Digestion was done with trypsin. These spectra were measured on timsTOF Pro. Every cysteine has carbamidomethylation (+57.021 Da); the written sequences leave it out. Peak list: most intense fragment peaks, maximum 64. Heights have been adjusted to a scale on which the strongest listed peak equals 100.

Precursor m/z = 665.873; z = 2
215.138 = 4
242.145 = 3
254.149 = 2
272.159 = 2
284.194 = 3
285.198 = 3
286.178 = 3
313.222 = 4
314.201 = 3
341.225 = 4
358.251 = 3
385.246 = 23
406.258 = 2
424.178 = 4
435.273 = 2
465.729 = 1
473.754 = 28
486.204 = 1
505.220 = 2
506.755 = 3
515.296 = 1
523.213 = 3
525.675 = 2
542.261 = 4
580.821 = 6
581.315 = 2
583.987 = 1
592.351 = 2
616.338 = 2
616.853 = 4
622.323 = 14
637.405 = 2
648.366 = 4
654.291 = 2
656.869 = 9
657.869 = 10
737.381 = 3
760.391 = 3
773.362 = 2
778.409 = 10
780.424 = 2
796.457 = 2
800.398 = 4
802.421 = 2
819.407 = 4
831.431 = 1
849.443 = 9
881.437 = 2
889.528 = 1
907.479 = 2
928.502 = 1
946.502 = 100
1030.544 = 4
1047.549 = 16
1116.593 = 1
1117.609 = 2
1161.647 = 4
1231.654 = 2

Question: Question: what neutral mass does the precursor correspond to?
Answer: 1329.731 Da. Working: subtract the proton mass 1.00728 from the m/z, then multiply by 2.

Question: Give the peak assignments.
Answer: 946.502 [y9]; 473.754 [y9++]; 385.246 [b4]; 1047.549 [y10]; 622.323 [y5]; 778.409 [y7]; 849.443 [y8]; 656.869 [prec-H2O++]; 580.821 [y11++]; 215.138 [LT internal]; 760.391 [y7-H2O]; 286.178 [ALT internal]; 284.194 [b3]; 907.479 [b10-H2O]; 616.338 [y12++]; 796.457 [b9]; 592.351 [b7-H2O]; 1231.654 [y12]; 831.431 [y8-H2O]; 928.502 [y9-H2O]

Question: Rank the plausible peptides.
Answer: VALTPAGVSEMKK
Probability: 0.99

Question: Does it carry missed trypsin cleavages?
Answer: Cleavage was missed after K12, for a total of 1.

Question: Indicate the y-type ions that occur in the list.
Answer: y5, y7, y8, y9, y10, y11 and y12.

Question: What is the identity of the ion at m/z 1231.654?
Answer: That peak, m/z 1231.654, is y12: the last 12 residues (ALTPAGVSEMKK), charge 1+.